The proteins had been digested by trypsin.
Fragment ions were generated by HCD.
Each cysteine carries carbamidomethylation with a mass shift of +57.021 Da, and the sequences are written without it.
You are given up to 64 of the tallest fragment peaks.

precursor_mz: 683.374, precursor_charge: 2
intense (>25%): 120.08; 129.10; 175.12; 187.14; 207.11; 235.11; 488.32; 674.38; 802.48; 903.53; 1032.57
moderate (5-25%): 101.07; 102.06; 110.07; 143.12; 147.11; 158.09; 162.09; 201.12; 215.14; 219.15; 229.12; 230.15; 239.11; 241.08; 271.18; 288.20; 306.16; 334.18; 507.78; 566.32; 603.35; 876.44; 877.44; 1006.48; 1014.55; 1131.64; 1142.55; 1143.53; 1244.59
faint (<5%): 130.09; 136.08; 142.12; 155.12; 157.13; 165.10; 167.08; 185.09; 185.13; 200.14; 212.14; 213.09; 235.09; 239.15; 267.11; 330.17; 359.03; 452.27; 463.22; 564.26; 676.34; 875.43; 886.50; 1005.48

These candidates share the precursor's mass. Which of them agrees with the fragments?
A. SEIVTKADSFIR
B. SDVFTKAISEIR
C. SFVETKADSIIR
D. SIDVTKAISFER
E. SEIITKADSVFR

Chosen: C (SFVETKADSIIR). b and y ions matched: 3 for A, 2 for B, 14 for C, 2 for D and 2 for E.

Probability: 99%
Peak identities:
ion	m/z
a2	207.11
b2	235.11
y4	488.32
y6	674.38
y8	903.53
y9	1032.57
y7	802.48
immonium F	120.08
y1	175.12
y10	1131.64
y5	603.35
b3	334.18
immonium E	102.06
int VE	229.12
y9-H2O	1014.55
int SI	201.12
int TK	230.15
y9-H2O^2+	507.78
y10^2+	566.32
y1-NH3	158.09
y2	288.20
y2-NH3	271.18
y8^2+	452.27
int KA	200.14
y8-NH3	886.50
b4	463.22
int TK-H2O	212.14
int VET	330.17